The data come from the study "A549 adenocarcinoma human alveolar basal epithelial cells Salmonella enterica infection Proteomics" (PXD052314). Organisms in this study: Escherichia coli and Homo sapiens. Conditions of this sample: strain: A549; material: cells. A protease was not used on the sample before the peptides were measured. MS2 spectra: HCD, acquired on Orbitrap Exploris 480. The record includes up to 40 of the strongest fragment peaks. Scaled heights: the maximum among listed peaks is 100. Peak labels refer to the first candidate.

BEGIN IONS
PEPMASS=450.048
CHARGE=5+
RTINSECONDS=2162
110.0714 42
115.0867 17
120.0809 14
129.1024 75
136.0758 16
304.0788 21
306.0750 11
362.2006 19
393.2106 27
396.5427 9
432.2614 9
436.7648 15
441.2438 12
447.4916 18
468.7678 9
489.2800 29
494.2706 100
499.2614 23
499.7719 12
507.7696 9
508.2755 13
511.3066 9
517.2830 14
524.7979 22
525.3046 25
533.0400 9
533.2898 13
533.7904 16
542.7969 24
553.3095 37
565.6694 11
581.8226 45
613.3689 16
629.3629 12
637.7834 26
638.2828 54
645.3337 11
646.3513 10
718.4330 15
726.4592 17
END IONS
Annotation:
494.27 → y10++
542.80 → y11++ +P
362.20 → y11+++
613.37 → b5+
726.46 → b6+ +I
432.26 → b7++ +H
489.28 → b9++ +GG
524.80 → b10++ +A
553.31 → b11++ +G
581.82 → b12++ +G
533.79 → y11-H2O++
110.07 → imm. H
525.30 → b10++ M+1
Leading candidate: RLLTEIHGGAGGPSGRAEAGRAL (90%)
Monoisotopic mass: 2245.2040 Da; Intensity explained: 45%; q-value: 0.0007; Organism: Homo sapiens; Neutral mass: 2245.204 Da; Order not fixed by the main ion series: R1-E5, S14-L23